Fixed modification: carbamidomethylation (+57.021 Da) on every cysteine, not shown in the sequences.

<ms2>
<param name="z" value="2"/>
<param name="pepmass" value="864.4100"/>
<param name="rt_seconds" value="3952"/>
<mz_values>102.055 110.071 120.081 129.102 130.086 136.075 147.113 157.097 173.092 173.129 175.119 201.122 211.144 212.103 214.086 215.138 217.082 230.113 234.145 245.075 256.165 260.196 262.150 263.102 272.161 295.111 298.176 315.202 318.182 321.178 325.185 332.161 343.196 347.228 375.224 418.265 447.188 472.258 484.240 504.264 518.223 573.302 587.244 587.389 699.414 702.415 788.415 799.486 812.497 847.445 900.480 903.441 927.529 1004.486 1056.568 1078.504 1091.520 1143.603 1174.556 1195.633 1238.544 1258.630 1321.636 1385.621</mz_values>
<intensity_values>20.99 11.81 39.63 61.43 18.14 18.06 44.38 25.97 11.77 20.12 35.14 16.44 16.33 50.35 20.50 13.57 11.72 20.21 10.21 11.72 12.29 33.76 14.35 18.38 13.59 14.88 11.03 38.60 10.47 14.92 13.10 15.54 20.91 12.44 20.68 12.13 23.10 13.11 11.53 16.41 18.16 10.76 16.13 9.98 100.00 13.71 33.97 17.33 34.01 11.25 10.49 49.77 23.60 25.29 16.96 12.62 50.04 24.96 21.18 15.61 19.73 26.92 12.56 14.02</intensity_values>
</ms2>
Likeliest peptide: ATGLFM(+15.99)STN(+0.98)GNLEDLK
Assignment confidence: high, 98%
Close rivals: none close
Mods: oxidation on M6 and deamidation on N9; Chemical formula: C73H118N18O28S; Calculated monoisotopic mass: 1726.8084 Da; Intensity explained: 48%; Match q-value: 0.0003; Protein's organism: Homo sapiens; Neutral mass: 1726.805 Da; Order taken from the database: A1-T2, G10-L12
Fragment matches: 102.055 [imm(E)], 120.081 [imm(F)], 129.102 [y1-18], 130.086 [y1-17], 147.113 [y1], 173.092 [b2], 212.103 [b3-18], 230.113 [b3], 260.196 [y2], 272.161 [internal TGL], 315.202 [a4], 318.182 [internal GLF], 325.185 [b4-18], 343.196 [b4], 375.224 [y3], 472.258 [b5-18], 504.264 [y4], 573.302 [b6-64], 788.415 [y7], 903.441 [y8], 1004.486 [y9], 1091.520 [y10], 1174.556 [y11-64], 1238.544 [y11], 1385.621 [y12]

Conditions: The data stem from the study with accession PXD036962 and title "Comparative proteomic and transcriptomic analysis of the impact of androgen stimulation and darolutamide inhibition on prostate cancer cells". Derived from Homo sapiens. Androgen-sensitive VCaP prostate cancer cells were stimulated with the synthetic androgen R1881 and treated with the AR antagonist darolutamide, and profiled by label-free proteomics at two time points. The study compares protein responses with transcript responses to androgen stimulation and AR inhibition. Sample conditions: strain: VCaP; material: prostate cancer cell line. Digested with trypsin. Mass spectrometer: Q Exactive Plus. Fragmentation method: HCD.